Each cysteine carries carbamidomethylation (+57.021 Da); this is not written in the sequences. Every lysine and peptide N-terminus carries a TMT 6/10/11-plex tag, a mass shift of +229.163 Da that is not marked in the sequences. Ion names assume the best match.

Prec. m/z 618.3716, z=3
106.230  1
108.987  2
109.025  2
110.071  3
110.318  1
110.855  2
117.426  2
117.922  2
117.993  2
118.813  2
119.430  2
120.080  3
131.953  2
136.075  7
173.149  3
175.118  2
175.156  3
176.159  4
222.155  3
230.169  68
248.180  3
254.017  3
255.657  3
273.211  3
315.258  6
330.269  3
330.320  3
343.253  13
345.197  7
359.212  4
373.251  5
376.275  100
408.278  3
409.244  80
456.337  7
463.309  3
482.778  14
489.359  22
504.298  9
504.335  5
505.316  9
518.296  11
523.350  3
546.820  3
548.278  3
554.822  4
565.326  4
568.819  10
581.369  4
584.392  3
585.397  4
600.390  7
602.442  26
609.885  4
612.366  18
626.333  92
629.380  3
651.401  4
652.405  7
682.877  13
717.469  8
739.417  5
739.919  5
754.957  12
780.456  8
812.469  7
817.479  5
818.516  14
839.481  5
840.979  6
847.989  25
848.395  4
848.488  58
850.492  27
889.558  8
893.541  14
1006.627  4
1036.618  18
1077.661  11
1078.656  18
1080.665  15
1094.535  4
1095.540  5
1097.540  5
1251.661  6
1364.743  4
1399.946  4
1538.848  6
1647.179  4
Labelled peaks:
imm F	120.080
cleaved tag	230.169
b1	345.197
y1	376.275
b3^2	409.244
b4^2	482.778
y2	489.359
b5^2	518.296
b6^2	568.819
y3	602.442
prec-18^3	612.366
b7^2	626.333
b8^2	682.877
y4	717.469
b9^2	739.417
b9^2 iso1	739.919
y9^2	754.957
b3	817.479
y5	818.516
y6	889.558
y7	1036.618
b7	1251.661
b8	1364.743
Proposed peptides:
  DKDFATDIIK | confident, 99%
Modified residues: only the fixed ones | Calculated monoisotopic mass: 1852.0914 Da | Intensity explained: 57% | Source protein: inorganic diphosphatase (PPA1, A0ABI7YW96)

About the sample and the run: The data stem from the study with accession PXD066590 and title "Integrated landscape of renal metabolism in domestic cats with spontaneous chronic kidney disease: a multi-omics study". Sample origin: Felis catus. Conditions of this sample: material: kidney cortex. The peptides result from digestion with trypsin. Instrument for these spectra: Orbitrap Fusion Lumos.